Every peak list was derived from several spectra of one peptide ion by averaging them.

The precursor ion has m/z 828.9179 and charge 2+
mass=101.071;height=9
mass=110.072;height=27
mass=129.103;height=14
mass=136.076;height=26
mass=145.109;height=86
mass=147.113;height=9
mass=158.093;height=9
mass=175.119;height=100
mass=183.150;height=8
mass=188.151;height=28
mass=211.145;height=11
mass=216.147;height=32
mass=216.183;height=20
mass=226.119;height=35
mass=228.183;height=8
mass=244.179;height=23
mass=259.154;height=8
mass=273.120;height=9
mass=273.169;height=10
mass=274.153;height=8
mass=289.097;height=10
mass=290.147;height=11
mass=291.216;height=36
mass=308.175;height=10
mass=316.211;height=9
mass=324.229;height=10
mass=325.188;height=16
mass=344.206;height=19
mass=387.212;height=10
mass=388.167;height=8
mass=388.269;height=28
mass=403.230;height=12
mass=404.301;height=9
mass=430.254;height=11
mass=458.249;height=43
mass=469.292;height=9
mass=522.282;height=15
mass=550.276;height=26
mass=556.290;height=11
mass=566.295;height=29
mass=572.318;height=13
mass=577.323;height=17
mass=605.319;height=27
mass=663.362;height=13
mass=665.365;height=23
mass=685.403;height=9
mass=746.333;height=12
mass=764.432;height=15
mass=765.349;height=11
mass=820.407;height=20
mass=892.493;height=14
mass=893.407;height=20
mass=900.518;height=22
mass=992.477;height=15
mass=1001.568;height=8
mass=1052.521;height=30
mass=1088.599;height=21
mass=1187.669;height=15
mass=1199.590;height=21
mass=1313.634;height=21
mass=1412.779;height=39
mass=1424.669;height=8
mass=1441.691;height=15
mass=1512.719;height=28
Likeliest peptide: [iTRAQ4plex]-AQNFC[Carbamidomethyl]QVVYLDR, 0.99
Modified residues: an iTRAQ 4-plex tag on the N-terminus and carbamidomethylation on C5
Chemical formula: C70[13C]3H113N20[15N]O21S
Backbone bonds with an ion: 11 of 11
Peak labels:
175.12 → y1 +R
290.15 → y2 +D
403.23 → y3 +L
566.30 → y4 +Y
665.37 → y5 +V
764.43 → y6 +V
892.49 → y7 +Q
1052.52 → y8 +C[Carbamidomethyl]
1199.59 → y9 +F
1313.63 → y10 +N
1441.69 → y11 +Q
216.15 → b1 +[iTRAQ4plex]-A
344.21 → b2 +Q
458.25 → b3 +N
605.32 → b4 +F
765.35 → b5 +C[Carbamidomethyl]
893.41 → b6 +Q
992.48 → b7 +V
158.09 → y1-NH3
273.12 → y2-NH3
1424.67 → y11-NH3
188.15 → a1
316.21 → a2
430.25 → a3
577.32 → a4
820.41 → precursor-NH3 2+
289.10 → internal-C[Carbamidomethyl]Q
388.17 → internal-C[Carbamidomethyl]QV
101.07 → Imm-Q
136.08 → Imm-Y
145.11 → intact tag

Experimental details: Species sampled: Plasmodium falciparum. Peptide fragmentation: HCD.